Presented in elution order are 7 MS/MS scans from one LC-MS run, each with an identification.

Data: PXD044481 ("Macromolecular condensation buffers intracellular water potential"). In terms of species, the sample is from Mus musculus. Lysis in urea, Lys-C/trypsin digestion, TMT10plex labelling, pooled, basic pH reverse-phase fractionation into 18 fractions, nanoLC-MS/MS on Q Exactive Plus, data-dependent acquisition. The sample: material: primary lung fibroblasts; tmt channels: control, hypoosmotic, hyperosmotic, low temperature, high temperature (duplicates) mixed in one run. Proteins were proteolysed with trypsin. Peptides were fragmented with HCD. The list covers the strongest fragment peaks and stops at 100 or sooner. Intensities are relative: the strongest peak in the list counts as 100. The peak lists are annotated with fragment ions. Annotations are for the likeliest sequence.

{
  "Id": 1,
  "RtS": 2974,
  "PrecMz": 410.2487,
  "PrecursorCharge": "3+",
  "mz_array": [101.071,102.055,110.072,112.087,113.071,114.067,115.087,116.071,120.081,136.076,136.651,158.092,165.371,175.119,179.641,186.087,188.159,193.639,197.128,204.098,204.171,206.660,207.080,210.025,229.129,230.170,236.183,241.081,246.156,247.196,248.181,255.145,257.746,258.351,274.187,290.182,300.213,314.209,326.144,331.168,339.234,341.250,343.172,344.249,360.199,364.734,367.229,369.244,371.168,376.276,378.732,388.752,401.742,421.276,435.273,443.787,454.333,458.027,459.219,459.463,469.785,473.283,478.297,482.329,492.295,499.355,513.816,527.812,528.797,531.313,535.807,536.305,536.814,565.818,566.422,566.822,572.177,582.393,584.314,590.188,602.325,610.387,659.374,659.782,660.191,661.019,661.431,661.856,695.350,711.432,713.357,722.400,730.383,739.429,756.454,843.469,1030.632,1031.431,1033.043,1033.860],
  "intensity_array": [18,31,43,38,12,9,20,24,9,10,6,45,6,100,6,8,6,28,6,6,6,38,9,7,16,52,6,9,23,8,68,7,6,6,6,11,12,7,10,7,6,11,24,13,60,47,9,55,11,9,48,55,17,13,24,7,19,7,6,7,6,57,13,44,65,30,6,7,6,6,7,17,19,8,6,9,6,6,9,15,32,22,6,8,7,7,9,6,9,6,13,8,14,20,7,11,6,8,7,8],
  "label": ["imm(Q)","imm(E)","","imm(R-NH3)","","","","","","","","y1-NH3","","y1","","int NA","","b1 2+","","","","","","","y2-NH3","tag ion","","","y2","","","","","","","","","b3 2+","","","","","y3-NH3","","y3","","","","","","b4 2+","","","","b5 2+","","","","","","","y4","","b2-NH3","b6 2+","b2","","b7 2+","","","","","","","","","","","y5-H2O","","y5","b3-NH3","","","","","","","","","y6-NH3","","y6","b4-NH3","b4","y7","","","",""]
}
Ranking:
- (tmt)-RLQELNAR 0.99
Cleavages seen: 7 of 7
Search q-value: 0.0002

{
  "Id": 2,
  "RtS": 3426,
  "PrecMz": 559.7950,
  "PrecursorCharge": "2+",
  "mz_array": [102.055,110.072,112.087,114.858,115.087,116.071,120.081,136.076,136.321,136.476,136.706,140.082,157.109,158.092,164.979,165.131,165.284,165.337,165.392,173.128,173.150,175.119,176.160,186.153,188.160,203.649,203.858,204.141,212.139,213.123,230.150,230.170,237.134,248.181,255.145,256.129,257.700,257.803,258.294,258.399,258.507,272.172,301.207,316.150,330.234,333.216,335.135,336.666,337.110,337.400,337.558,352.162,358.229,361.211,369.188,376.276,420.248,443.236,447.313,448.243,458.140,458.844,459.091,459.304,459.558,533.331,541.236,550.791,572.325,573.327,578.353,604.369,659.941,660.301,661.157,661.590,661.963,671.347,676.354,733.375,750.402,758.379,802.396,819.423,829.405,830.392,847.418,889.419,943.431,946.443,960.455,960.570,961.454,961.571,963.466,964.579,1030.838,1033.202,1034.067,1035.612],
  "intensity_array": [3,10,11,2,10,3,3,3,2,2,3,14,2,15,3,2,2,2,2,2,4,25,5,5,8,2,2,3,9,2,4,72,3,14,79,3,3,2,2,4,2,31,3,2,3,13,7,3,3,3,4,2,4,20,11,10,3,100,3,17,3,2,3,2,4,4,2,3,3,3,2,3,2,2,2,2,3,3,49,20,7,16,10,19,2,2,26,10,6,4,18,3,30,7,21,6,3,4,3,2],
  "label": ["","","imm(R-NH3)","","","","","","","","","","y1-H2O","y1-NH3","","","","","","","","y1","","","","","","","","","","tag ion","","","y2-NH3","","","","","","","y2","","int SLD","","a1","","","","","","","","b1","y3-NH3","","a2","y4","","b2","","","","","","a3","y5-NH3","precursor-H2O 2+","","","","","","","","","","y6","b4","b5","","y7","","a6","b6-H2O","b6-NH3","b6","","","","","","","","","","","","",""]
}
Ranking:
- (tmt)-MSLDGNPR 0.99
Cleavages seen: 6 of 7
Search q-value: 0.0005

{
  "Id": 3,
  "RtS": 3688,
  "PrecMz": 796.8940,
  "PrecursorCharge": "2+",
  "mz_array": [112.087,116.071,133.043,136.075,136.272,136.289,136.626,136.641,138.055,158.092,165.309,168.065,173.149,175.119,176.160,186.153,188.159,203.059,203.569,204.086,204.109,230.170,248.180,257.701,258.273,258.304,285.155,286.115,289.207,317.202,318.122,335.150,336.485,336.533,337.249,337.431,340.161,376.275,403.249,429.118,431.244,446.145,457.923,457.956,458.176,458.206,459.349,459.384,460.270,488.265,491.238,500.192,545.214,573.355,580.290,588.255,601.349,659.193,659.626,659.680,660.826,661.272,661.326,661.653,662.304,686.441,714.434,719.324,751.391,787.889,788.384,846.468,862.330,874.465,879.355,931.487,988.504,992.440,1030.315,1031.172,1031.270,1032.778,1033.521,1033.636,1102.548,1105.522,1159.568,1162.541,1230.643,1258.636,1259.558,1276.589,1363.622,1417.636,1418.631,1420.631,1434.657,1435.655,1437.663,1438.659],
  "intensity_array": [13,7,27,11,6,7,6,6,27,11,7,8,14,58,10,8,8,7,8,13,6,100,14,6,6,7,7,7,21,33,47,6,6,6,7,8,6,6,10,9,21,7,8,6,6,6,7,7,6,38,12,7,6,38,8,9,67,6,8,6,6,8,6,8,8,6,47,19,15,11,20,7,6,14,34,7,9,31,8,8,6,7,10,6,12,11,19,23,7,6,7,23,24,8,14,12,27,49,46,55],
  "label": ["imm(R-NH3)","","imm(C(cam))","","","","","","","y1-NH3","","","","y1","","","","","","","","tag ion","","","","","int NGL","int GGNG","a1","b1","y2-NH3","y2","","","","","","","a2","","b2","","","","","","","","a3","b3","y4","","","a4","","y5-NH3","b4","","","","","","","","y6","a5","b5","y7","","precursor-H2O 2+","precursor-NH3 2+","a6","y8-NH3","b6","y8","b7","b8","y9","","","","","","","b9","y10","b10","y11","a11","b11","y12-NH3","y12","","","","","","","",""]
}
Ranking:
- (tmt)-SNGLIC(cam)GGNGVC(cam)R 0.99
Cleavages seen: 12 of 12
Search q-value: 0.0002

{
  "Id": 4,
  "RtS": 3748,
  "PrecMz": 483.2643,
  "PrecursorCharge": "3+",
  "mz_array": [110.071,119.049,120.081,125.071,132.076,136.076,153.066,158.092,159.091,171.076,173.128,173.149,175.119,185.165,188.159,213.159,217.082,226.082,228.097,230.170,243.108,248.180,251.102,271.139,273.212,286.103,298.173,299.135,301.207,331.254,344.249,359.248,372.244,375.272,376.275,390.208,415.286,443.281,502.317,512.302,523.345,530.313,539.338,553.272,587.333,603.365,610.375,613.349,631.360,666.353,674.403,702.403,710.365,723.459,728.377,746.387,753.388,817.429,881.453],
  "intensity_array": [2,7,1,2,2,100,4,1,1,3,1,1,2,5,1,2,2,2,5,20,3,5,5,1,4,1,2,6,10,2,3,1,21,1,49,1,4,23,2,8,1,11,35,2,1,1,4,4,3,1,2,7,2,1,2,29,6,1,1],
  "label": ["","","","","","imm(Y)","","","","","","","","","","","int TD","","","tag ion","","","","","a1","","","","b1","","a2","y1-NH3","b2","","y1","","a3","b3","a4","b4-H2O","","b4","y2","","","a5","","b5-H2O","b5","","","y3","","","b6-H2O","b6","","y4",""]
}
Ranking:
- (tmt)-AAASTDYYK(tmt) 0.99
Cleavages seen: 8 of 8
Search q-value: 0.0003

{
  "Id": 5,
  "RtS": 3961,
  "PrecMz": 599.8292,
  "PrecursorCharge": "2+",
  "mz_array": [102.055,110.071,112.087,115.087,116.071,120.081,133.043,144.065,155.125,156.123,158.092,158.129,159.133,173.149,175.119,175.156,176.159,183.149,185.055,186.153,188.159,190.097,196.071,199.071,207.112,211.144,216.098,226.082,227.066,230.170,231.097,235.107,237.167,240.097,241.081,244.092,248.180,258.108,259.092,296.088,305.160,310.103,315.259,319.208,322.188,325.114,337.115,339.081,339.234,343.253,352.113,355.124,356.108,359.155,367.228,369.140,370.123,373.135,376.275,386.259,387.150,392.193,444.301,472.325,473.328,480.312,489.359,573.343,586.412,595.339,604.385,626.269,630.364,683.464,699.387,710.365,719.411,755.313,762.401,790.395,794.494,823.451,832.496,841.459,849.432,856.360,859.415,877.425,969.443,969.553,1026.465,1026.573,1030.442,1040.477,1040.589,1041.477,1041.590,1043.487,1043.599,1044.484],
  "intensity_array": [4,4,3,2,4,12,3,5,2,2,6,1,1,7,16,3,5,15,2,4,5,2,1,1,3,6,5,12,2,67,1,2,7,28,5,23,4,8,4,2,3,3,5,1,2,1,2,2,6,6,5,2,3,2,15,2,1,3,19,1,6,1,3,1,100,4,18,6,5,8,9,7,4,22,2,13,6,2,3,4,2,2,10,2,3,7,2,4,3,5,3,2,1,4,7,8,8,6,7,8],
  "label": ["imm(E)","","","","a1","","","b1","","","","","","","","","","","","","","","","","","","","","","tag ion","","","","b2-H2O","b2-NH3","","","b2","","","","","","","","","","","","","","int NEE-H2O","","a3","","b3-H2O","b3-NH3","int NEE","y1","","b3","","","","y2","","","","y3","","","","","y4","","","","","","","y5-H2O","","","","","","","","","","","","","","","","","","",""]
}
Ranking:
- (ac)-TNEEPLPK(tmt) 0.99
Cleavages seen: 7 of 7
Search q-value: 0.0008
Probably co-isolated: (tmt)-LTEGC(cam)SFR, 2+, precursor 599.81. Ions: y1 175.119, y2 322.188, b2 444.301, b3 573.343, y5 626.269, b4 630.364, y6 755.313, b5 790.395, y7 856.360, b6 877.425

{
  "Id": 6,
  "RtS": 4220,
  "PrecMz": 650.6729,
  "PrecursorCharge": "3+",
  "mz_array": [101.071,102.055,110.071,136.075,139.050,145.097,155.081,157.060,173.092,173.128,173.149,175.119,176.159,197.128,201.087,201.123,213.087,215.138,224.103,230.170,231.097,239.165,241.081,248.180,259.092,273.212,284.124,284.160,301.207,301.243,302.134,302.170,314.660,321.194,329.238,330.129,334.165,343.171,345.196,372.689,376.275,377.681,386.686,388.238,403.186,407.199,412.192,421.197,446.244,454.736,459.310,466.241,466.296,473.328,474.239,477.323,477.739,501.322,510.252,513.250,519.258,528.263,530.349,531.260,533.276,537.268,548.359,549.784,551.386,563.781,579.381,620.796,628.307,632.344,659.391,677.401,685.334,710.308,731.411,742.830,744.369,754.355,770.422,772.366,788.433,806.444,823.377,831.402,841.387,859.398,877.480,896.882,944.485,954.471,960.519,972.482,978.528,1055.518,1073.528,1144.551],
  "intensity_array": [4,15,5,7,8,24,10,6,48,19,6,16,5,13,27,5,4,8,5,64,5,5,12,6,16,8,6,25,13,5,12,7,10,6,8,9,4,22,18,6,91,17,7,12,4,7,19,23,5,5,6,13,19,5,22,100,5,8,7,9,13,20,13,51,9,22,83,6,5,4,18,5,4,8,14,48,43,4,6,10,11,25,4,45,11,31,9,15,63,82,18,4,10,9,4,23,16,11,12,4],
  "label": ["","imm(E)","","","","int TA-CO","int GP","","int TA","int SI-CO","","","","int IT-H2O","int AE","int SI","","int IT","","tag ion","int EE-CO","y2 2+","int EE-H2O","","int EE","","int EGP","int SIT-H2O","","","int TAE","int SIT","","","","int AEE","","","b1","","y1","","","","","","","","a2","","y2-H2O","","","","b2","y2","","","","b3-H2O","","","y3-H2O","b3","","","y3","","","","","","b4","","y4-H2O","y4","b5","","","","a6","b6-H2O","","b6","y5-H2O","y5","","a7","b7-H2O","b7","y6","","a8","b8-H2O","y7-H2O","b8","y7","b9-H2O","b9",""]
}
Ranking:
- (tmt)-DEGPGSSITAEEATK(tmt) 0.99
Cleavages seen: 14 of 14
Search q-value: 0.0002

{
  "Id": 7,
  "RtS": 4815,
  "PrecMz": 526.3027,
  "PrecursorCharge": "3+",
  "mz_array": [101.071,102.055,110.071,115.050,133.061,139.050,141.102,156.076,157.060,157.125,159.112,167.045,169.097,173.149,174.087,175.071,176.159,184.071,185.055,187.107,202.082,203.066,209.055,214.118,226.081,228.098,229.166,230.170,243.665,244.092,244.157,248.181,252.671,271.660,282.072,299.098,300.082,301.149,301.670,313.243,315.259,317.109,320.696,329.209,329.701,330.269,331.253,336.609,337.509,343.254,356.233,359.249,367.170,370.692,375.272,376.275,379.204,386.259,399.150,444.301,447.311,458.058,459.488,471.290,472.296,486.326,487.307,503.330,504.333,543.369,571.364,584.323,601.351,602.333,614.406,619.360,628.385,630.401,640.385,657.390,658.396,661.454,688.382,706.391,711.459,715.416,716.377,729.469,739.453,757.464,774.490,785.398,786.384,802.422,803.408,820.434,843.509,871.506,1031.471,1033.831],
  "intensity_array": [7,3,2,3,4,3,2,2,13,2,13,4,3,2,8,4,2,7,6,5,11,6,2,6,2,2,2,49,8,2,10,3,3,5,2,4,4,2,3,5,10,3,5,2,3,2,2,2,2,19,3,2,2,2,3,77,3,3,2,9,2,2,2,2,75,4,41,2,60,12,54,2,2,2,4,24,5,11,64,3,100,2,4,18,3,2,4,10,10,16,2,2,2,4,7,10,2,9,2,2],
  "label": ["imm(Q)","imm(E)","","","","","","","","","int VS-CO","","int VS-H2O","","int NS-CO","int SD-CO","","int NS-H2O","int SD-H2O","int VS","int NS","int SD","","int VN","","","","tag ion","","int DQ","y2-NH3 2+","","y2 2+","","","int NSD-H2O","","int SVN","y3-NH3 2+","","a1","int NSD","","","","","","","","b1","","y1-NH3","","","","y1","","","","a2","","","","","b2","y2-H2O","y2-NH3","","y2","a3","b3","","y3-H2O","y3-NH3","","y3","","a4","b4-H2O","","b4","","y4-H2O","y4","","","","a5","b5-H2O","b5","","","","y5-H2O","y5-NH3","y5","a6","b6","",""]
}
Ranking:
- (tmt)-LEVSVNSDQK(tmt) 0.99
Cleavages seen: 9 of 9
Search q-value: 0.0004